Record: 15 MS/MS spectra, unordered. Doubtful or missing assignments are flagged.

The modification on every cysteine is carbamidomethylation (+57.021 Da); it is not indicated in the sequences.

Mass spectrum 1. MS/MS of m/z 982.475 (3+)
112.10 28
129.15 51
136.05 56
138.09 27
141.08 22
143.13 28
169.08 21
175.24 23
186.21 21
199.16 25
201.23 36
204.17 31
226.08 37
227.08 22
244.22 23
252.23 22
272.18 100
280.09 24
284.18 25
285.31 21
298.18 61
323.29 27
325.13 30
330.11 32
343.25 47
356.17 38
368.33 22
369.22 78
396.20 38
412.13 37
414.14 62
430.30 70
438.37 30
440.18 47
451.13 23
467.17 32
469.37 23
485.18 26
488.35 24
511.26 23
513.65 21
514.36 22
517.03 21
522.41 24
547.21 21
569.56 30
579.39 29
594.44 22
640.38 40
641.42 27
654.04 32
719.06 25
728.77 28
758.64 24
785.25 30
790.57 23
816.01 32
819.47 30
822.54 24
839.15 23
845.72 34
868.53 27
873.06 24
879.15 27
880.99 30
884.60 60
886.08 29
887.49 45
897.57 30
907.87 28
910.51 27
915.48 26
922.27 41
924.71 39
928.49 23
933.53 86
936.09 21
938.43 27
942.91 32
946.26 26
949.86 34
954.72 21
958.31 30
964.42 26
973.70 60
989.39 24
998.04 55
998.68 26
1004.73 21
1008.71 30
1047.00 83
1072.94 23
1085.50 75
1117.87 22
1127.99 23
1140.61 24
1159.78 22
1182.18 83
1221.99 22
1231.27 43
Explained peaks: 272.18: b3+; 1047.00: y21++; 1085.50: y11+; 430.30: y4+; 414.14: b5+; 129.15: y1-H2O+; 343.25: b4+; 887.49: y9+; 1231.27: y25++; 201.23: b2+; 949.86: parent-H3PO4+++; 886.08: y17++; 998.68: y20++; 244.22: a3+; 790.57: y8+
Proposed peptide: AEAAAAPTVAPGPAQPGHVS(+79.97)PTPATTSPGEK (0.95)

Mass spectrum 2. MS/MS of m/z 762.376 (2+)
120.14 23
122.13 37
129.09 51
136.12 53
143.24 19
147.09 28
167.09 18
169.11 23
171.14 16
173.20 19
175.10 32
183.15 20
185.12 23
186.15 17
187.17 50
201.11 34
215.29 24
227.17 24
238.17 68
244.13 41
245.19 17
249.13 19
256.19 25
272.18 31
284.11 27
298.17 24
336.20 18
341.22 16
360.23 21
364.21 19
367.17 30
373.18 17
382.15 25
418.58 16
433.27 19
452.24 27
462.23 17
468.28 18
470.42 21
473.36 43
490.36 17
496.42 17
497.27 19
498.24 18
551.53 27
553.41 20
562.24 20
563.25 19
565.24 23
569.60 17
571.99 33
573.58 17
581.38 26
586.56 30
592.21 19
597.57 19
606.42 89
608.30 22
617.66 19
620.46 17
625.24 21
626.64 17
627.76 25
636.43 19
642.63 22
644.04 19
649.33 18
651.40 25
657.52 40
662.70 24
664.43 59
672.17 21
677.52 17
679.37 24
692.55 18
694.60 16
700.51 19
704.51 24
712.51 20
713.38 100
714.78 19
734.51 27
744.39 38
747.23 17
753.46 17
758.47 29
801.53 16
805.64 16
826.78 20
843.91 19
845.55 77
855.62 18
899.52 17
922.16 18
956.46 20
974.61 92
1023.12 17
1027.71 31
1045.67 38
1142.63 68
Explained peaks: 713.38: parent-H3PO4++; 974.61: y9+; 606.42: y12-H3PO4++; 845.55: y8+; 1142.63: y11+; 187.17: a2+; 473.36: y4+; 657.52: y6+; 1045.67: y10+; 571.99: y11++; 175.10: y1+; 586.56: y5+; 758.47: y7+; 452.24: b5-H3PO4+; 581.38: b6-H3PO4+; 382.15: b3+; 651.40: a6+; 679.37: b6+; 215.29: b2+; 360.23: y3+; 364.21: b3-H2O+; 753.46: parent-H2O++
Proposed peptide: TIS(+79.97)PAESTALLQGR (0.95)

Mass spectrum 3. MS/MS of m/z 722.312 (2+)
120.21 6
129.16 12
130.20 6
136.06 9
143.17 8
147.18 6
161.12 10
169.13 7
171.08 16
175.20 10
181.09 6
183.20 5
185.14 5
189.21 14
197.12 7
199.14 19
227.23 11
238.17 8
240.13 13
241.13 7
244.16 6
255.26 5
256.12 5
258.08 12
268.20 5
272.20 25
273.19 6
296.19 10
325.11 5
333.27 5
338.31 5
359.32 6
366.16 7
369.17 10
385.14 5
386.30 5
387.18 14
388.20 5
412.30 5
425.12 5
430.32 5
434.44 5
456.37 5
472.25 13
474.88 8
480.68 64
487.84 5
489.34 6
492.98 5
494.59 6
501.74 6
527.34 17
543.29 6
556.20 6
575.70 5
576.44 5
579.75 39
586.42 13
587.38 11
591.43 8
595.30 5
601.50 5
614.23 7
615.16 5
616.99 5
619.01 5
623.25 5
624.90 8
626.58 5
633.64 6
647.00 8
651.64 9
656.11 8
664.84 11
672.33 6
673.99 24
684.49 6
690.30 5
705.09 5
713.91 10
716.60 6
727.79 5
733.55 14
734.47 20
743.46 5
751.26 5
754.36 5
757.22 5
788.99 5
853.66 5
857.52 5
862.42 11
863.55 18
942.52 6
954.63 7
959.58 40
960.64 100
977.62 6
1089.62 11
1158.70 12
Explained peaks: 480.68: y8++; 959.58: y8+; 579.75: y10-H3PO4++; 272.20: y2+; 171.08: b2-H2O+; 189.21: b2+; 733.55: y6+; 387.18: b4-H3PO4+; 472.25: y4+; 586.42: y5+; 258.08: b3-H3PO4+; 862.42: y7+; 175.20: y1+; 161.12: a2+; 120.21: immonium F; 942.52: y8-NH3+; 255.26: y2-NH3+
Proposed peptide: TSS(+79.97)EPEFNSLPR (0.75) / TS(+79.97)SEPEFNSLPR (0.15) / T(+79.97)SSEPEFNSLPR (0.10)

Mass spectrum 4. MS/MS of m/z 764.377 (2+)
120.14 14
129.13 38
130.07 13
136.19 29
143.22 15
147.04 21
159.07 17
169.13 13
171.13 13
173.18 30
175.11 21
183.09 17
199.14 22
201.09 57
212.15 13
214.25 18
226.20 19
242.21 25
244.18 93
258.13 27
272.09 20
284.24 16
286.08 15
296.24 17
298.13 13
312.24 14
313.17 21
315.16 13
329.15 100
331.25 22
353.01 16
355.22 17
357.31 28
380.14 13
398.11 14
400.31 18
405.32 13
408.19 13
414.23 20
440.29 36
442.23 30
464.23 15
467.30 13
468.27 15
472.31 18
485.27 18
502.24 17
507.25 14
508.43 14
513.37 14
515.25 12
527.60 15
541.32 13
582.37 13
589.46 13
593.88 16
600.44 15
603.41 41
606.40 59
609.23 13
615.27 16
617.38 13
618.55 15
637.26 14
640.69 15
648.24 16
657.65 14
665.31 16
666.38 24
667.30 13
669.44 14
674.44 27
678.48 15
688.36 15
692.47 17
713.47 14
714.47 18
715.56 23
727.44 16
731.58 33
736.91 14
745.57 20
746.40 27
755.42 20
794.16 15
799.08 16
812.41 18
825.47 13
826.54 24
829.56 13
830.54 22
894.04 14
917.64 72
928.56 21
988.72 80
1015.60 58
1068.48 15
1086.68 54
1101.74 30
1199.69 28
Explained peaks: 329.15: b3+; 244.18: y2+; 988.72: y9-H3PO4+; 917.64: y8-H3PO4+; 1015.60: y8+; 201.09: b2+; 1086.68: y9+; 603.41: y5-H3PO4+; 129.13: y1-H2O+; 440.29: y4-H3PO4+; 731.58: y6-H3PO4+; 173.18: a2+; 442.23: b4+; 1101.74: y10-H3PO4+; 136.19: immonium Y; 357.31: y3+; 1199.69: y10+; 715.56: parent-H3PO4++; 830.54: y7-H3PO4+; 928.56: y7+; 147.04: y1+; 755.42: parent-H2O++; 414.23: a4+; 226.20: y2-H2O+; 812.41: y6-NH3+; 485.27: a5+; 183.09: b2-H2O+; 600.44: y10++ or b6+; 513.37: b5+; 508.43: y8++; 312.24: b3-NH3+; 829.56: y6+
Proposed peptide: AEQLASVQYT(+79.97)LPK (0.99)

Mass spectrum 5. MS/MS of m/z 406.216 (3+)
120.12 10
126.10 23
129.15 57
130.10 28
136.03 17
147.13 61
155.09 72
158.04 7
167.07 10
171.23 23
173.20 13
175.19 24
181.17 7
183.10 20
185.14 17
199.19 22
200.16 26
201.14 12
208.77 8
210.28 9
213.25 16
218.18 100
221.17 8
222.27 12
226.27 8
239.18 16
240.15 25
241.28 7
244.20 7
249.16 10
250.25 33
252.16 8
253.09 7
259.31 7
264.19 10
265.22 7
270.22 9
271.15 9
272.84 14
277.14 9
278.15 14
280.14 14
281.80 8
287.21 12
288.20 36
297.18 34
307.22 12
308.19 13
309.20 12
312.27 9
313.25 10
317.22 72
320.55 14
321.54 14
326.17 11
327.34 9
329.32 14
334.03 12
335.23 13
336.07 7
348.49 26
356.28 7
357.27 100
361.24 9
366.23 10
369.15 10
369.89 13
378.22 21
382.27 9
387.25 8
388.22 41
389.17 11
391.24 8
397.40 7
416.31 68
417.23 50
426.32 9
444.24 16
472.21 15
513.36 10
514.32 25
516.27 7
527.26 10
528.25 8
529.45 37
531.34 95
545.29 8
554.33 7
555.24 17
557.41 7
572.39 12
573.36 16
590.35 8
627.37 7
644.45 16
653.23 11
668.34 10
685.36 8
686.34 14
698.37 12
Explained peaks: 218.18: y2+; 317.22: y3+; 416.31: y4+; 147.13: y1+; 129.15: y1-H2O+ or b2++; 529.45: y5+; 200.16: y2-H2O+; 240.15: b2-NH3+; 136.03: immonium Y; 239.18: b2-H2O+; 326.17: b3-H3PO4+; 590.35: b5-H3PO4+; 208.77: y4++; 397.40: y7++
Proposed peptide: QKS(+79.97)YTLVVAK (0.65) / QKSYT(+79.97)LVVAK (0.30)

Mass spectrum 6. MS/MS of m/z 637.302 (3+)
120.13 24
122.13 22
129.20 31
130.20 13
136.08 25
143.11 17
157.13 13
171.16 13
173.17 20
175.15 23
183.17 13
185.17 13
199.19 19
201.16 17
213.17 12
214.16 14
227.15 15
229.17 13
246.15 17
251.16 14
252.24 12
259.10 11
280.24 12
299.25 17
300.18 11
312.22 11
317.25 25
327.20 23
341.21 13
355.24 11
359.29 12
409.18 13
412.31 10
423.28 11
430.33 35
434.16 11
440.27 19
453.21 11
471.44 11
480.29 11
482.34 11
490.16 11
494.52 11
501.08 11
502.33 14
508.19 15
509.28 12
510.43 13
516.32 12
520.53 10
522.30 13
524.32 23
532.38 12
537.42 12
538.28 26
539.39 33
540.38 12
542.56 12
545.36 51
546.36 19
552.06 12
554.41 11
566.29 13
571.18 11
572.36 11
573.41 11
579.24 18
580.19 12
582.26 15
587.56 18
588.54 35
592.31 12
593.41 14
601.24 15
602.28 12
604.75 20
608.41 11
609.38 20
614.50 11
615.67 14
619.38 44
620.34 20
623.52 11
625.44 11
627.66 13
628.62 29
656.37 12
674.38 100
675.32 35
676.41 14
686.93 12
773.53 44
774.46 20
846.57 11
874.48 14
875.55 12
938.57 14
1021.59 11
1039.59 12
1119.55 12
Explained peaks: 674.38: y6+; 545.36: y5+; 773.53: y7+; 430.33: y4+; 675.32: y6+ M+1; 129.20: a2+; 317.25: y3+; 327.20: b4+; 175.15: y1+; 774.46: y7+ M+1; 604.75: parent-H3PO4+++; 546.36: y5+ M+1; 440.27: b5+; 246.15: y2+; 299.25: y3-H2O+ or a4+; 874.48: y8+; 214.16: b3+; 502.33: y9++; 229.17: y2-NH3+; 157.13: b2+; 1039.59: b11-H3PO4+; 656.37: y6-H2O+; 1119.55: b11-H2O+; 412.31: y4-H2O+ or a5+; 520.53: b11-H3PO4++
Proposed peptide: GVGIIS(+79.97)EGNETVEDIAAR (0.98)

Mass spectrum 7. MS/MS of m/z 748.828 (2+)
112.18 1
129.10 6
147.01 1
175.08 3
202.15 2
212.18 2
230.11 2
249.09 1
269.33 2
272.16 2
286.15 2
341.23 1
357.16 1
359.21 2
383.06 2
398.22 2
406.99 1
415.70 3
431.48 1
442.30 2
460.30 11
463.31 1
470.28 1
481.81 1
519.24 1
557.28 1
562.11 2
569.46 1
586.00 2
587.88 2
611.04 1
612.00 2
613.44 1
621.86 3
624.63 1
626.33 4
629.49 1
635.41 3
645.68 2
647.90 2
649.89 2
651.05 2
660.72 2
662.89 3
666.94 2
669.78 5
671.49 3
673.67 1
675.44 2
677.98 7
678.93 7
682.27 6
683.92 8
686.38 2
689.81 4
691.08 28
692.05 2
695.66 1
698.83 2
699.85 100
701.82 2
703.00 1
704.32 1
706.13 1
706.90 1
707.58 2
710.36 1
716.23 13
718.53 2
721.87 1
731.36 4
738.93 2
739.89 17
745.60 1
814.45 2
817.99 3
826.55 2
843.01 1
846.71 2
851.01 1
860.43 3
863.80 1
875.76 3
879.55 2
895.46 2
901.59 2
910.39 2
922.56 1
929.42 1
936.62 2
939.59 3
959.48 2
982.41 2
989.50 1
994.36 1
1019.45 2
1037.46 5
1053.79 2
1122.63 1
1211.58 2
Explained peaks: 699.85: parent-H3PO4++; 739.89: parent-H2O++; 460.30: y4+; 1037.46: b8+; 175.08: y1+; 635.41: y11-H3PO4++; 939.59: b8-H3PO4+; 860.43: y7+; 269.33: b2-NH3+; 286.15: b2+
Proposed peptide: ERPSS(+79.97)REDTPSR (0.60) / ERPS(+79.97)SREDTPSR (0.40)

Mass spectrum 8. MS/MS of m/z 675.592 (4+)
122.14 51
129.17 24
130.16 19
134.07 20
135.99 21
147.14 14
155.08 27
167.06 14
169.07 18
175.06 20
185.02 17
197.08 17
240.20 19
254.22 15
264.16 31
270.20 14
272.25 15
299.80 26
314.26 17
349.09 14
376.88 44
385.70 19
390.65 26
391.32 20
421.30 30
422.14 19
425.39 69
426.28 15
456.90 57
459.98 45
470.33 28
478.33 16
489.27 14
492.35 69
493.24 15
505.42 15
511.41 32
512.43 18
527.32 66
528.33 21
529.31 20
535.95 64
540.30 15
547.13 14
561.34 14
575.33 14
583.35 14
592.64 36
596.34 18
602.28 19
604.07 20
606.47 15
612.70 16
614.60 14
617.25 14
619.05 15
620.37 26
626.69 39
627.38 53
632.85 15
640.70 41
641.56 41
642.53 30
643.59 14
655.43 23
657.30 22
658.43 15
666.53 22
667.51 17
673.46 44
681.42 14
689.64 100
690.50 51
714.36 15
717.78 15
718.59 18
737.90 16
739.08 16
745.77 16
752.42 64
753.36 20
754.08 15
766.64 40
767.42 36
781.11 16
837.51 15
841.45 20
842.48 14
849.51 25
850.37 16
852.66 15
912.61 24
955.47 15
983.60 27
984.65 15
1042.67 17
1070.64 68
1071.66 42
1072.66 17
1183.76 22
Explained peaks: 689.64: y15-H3PO4++ or y14++; 492.35: b11++; 425.39: y9++; 1070.64: b12+; 527.32: y5+; 535.95: b12++; 752.42: y8+; 456.90: b10++; 459.98: y10-H3PO4++; 673.46: b7+; 1071.66: b12+ M+1; 766.64: y17-H3PO4++ or y16++; 264.16: y5++; 421.30: b9++; 983.60: b11+; 849.51: y9+; 912.61: b10+; 129.17: a1+; 655.43: y7+; 528.33: y5+ M+1; 753.36: y8+ M+1; 841.45: b9+; 175.06: y1+; 602.28: b6+; 850.37: y9+ M+1; 984.65: b11+ M+1; 272.25: y2+; 254.22: b2+; 505.42: b5+
Proposed peptide: RPPPGPAPAAASPGPPPPAS(+79.97)PPGAPASPR (0.99)

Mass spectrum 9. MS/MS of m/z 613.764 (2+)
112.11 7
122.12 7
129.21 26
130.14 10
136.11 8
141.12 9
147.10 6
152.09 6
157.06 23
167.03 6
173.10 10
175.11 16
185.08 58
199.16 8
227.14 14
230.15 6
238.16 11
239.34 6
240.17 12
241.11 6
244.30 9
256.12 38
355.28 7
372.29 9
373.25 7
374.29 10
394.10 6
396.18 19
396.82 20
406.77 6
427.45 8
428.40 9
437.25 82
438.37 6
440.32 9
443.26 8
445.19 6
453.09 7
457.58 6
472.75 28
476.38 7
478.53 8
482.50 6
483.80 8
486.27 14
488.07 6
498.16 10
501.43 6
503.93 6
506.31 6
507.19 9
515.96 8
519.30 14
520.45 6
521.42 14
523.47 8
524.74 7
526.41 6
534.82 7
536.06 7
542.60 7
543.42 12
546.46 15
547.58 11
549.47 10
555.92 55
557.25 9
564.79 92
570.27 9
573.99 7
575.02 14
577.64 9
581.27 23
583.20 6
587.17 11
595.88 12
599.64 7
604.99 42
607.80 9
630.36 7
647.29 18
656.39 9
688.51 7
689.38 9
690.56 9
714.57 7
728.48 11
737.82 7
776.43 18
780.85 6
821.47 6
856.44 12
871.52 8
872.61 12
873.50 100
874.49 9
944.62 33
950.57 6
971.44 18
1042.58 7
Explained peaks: 873.50: y7-H3PO4+; 564.79: parent-H3PO4++; 437.25: y7-H3PO4++; 185.08: b2+; 604.99: parent-H2O++; 256.12: b3+; 944.62: y8-H3PO4+; 157.06: a2+ or y1-H2O+; 647.29: y5-H3PO4+; 971.44: y7+; 776.43: y6-H3PO4+; 175.11: y1+; 486.27: y7++; 519.30: y4-H3PO4+; 238.16: b3-H2O+; 570.27: y9++; 372.29: y3-H3PO4+; 453.09: y3-NH3+; 167.03: b2-H2O+; 520.45: y4-H3PO4+ M+1
Proposed peptide: SPAPEQFQS(+79.97)R (0.99)

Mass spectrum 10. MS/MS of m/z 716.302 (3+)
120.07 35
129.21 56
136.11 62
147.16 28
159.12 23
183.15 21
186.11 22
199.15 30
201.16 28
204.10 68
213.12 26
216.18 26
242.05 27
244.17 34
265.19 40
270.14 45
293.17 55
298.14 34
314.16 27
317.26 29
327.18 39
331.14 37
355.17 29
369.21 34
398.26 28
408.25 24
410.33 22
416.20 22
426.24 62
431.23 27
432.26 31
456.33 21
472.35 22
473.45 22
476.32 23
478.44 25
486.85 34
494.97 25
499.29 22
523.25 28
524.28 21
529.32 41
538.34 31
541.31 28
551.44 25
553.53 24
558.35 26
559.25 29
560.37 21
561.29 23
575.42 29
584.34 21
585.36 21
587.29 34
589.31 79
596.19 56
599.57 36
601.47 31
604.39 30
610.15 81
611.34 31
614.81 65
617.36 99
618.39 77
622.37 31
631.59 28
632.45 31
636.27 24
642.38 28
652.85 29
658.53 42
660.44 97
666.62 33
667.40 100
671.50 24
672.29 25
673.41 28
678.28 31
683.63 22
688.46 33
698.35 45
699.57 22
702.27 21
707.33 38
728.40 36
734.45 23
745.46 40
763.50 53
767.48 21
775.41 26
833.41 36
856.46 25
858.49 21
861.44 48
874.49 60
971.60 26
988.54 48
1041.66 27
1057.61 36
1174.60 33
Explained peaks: 617.36: y6+; 589.31: b6-H3PO4+; 204.10: y2+; 136.11: immonium Y; 426.24: b5-H3PO4+; 874.49: y8+; 988.54: y9+; 745.46: y7+; 1174.60: y11+; 432.26: y4+; 317.26: y3+; 652.85: b13-H3PO4++; 355.17: b4-H3PO4+; 147.16: y1+; 856.46: y8-H2O+; 494.97: y9++; 159.12: y3++; 560.37: y5+; 858.49: b16++
Proposed peptide: DS(+79.97)LGAYASQDANEQGQDLGK (0.85) / DSLGAYAS(+79.97)QDANEQGQDLGK (0.10)

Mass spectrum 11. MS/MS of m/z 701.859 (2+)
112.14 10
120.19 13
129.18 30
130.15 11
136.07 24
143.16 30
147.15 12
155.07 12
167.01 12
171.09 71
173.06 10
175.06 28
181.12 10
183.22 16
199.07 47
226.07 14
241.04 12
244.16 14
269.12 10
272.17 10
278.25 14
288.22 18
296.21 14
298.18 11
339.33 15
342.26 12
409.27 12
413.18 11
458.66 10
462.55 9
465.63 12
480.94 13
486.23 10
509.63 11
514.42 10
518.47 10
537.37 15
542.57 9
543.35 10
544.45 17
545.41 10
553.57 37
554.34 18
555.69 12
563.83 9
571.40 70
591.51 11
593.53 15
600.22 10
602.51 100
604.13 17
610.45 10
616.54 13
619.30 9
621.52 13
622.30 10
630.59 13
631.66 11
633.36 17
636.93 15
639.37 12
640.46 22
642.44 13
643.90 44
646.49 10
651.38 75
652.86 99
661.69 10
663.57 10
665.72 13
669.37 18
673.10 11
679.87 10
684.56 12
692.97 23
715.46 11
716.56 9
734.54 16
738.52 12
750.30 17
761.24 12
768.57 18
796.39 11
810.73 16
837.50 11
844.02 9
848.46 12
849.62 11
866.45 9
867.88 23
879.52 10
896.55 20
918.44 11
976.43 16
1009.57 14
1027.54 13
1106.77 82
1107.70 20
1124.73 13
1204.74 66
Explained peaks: 602.51: y11-H3PO4++; 652.86: parent-H3PO4++; 1106.77: y10-H3PO4+; 651.38: y11++; 171.09: a2+; 571.40: y5+; 1204.74: y10+; 199.07: b2+; 175.06: y1+; 692.97: parent-H2O++; 640.46: y6-H3PO4+; 896.55: y8-H3PO4+; 288.22: y2+; 768.57: y7-H3PO4+; 734.54: b7-H3PO4+; 537.37: b5+; 278.25: b3-H2O+; 296.21: b3+; 1009.57: y9-H3PO4+; 738.52: y6+; 409.27: b4+; 918.44: b9-H3PO4+; 181.12: b2-H2O+; 866.45: y7+
Proposed peptide: TPPLQQS(+79.97)PSVIR (0.95)

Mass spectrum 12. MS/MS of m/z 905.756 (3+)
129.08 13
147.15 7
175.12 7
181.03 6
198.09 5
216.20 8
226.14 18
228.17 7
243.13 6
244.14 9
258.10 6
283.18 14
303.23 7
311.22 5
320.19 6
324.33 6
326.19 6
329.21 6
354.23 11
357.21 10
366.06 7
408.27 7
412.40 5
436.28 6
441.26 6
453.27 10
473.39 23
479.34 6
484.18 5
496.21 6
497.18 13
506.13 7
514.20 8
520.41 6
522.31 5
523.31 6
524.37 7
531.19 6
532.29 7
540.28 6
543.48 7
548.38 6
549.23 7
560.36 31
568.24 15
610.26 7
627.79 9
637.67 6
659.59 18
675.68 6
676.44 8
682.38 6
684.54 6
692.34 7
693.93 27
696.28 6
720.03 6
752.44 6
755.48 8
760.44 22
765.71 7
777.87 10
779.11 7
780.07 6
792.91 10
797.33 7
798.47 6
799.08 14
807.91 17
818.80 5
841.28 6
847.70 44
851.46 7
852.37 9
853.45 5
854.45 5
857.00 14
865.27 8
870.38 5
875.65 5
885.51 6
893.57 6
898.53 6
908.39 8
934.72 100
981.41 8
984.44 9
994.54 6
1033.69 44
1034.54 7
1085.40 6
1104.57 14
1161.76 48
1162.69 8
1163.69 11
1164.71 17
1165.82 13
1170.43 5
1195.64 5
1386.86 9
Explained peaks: 934.72: y9+; 1161.76: y12+; 1033.69: y10+; 847.70: y8+; 560.36: y5+; 693.93: y14++; 473.39: y4+; 760.44: y7+; 659.59: y6+; 1104.57: y11+; 777.87: b15++; 357.21: b4-H3PO4+; 1386.86: y14+; 244.14: b3-H3PO4+; 1162.69: y12+ M+1; 303.23: y2+; 1034.54: y10+ M+1; 147.15: a2+; 524.37: b5-H2O+; 684.54: b7+
Proposed peptide: SSS(+79.97)LSAANTSQTNPQGAVSSTVSGLQR (0.30) / S(+79.97)SSLSAANTSQTNPQGAVSSTVSGLQR (0.25) / SS(+79.97)SLSAANTSQTNPQGAVSSTVSGLQR (0.20) / SSSLS(+79.97)AANTSQTNPQGAVSSTVSGLQR (0.20)

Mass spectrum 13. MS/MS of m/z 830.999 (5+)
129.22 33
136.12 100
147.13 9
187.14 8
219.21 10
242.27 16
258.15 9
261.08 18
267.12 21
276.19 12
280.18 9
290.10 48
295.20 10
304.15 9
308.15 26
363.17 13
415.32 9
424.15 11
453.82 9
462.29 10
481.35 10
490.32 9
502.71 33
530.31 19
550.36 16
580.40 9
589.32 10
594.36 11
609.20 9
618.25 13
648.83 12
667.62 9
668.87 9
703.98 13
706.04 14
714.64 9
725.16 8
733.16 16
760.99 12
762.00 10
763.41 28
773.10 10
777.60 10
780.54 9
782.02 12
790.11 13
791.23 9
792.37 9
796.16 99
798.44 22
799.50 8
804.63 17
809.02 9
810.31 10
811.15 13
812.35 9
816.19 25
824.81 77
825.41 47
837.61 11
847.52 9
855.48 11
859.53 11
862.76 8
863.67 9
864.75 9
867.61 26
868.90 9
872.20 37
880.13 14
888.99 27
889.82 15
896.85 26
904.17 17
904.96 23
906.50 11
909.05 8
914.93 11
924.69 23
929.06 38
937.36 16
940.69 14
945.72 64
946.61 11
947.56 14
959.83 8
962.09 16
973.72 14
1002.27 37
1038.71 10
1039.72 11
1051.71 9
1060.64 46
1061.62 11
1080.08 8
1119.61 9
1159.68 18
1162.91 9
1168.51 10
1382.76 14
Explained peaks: 136.12: immonium Y; 796.16: b7+; 945.72: y17++; 290.10: b3-H2O+; 825.41: y15++; 1060.64: y9+; 1002.27: y18++; 129.22: y1-H2O+; 308.15: b3+; 1159.68: y10+; 947.56: y8+; 618.25: y5+; 276.19: y2+; 1061.62: y9+ M+1; 462.29: y4+; 147.13: y1+; 258.15: y2-H2O+; 280.18: a3+
Proposed peptide: GSYMEVEDNRS(+79.97)QVETDDLILKPGVVHVIDVDRGEEK (0.55) / GSYMEVEDNRSQVET(+79.97)DDLILKPGVVHVIDVDRGEEK (0.30) / GS(+79.97)YMEVEDNRSQVETDDLILKPGVVHVIDVDRGEEK (0.15)

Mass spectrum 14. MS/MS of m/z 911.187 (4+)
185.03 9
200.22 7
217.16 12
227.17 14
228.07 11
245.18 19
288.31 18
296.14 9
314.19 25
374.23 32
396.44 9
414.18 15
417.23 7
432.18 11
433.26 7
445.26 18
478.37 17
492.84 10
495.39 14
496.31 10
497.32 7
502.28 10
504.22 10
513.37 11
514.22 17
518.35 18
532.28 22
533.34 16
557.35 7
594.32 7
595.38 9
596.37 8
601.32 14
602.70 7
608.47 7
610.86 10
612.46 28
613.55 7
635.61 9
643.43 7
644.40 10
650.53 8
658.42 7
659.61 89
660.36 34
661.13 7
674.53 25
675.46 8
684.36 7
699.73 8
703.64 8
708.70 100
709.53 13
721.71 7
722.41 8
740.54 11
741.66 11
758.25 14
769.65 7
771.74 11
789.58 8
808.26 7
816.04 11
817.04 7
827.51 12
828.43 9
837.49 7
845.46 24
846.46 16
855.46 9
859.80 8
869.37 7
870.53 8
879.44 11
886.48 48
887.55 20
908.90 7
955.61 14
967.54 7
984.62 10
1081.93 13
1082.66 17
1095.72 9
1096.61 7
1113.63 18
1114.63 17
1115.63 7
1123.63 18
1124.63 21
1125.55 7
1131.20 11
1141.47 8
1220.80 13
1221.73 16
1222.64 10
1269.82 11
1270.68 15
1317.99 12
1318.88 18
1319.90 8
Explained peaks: 708.70: y13++; 659.61: y13-H3PO4++; 886.48: y8+; 612.46: b6+; 674.53: y6+; 1124.63: y10+; 887.55: y8+ M+1; 1123.63: y11-H3PO4+; 518.35: y4+; 1113.63: b10+; 288.31: y2+; 1221.73: y11+; 955.61: y9-H3PO4+; 495.39: b5-H2O+; 1220.80: y12-H3PO4+; 827.51: a8+; 740.54: b7+; 513.37: b5+; 1269.82: b12+; 1222.64: y11+ M+1; 984.62: b9+; 855.46: b8+; 675.46: y6+ M+1; 789.58: y7+; 967.54: b9-NH3+; 200.22: a2+; 417.23: y3+; 557.35: b10++; 613.55: b6+ M+1; 837.49: b8-H2O+; 1125.55: y10+ M+1
Proposed peptide: QVVSVVQDEEVGLPFEASPESPPPAS(+79.97)PDGVTEIR (0.99)

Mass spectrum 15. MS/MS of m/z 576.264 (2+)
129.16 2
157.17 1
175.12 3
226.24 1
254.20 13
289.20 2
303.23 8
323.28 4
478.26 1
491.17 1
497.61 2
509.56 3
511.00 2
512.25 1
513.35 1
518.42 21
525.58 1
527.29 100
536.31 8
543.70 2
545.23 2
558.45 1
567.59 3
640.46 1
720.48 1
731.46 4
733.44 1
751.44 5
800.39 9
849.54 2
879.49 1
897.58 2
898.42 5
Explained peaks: none made
Proposed peptide: unknown

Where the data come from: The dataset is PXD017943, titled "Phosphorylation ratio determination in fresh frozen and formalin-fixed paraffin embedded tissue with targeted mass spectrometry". In terms of species, the sample is from Homo sapiens. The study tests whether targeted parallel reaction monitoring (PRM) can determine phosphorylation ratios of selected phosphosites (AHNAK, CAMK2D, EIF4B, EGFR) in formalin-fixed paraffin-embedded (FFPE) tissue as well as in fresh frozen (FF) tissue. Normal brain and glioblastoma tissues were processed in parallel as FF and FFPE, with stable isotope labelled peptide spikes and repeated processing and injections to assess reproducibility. Instrument | Orbitrap Fusion Lumos. Low-resolution MS/MS; allow 0.5 m/z on fragment masses.